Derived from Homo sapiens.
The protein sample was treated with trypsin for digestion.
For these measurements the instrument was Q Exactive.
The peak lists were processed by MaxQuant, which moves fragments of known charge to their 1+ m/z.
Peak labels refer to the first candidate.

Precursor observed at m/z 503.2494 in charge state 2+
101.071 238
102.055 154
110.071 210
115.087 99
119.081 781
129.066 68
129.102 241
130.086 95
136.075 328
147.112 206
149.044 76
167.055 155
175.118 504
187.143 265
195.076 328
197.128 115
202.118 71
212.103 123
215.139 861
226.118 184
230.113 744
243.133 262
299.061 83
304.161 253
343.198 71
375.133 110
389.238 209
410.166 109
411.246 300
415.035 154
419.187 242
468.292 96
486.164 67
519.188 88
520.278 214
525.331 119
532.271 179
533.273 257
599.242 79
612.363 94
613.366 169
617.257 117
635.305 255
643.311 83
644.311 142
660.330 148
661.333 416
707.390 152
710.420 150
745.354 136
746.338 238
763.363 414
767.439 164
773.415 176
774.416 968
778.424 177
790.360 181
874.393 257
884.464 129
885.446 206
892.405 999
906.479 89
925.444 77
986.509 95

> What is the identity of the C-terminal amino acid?
Lysine, symbol K.

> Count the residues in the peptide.
The peptide is 8 residues long.

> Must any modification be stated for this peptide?
Negative.

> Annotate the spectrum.
101.071 Q immonium | 102.055 E immonium | 129.102 y1-H2O | 130.086 y1-NH3 | 147.112 y1 | 215.139 a2 | 243.133 b2 | 343.198 a3 | 375.133 int(QDM) | 389.238 y3 | 520.278 y4 | 599.242 b5-H2O | 617.257 b5 | 635.305 y5 | 745.354 y6-H2O | 746.338 y6-NH3 | 763.363 y6 | 874.393 y7-H2O | 892.405 y7

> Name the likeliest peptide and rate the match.
IEQDMLEK, near certain, 99%